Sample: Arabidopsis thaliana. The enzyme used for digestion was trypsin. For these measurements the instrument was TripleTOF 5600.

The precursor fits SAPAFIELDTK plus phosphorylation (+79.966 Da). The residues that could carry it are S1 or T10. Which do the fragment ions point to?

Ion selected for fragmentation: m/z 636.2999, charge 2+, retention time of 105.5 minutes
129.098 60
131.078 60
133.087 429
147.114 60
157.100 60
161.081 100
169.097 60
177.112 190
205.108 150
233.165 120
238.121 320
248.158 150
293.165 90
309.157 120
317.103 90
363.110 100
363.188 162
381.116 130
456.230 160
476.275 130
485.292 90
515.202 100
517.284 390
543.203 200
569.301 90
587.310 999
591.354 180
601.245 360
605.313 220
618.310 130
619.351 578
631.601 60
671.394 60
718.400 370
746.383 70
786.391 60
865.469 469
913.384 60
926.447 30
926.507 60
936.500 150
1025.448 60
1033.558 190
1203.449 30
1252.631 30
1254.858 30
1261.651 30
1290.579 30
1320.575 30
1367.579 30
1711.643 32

The modification is assigned to S1: S(ph)APAFIELDTK. y9(2+) at 517.284, y6 at 718.400 and y7 at 865.469 can be matched with the modification on S1, but not with it on T10.

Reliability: high
Peak assignments:
587.310,prec-H3PO4(2+)
865.469,y7
517.284,y9(2+)
718.400,y6
238.121,b3-H3PO4
605.313,y5
1033.558,y9
363.188,y3
456.230,b5-H3PO4
248.158,y2
936.500,y8
476.275,y4
309.157,b4-H3PO4
569.301,b6-H3PO4
147.114,y1
169.097,int(AP)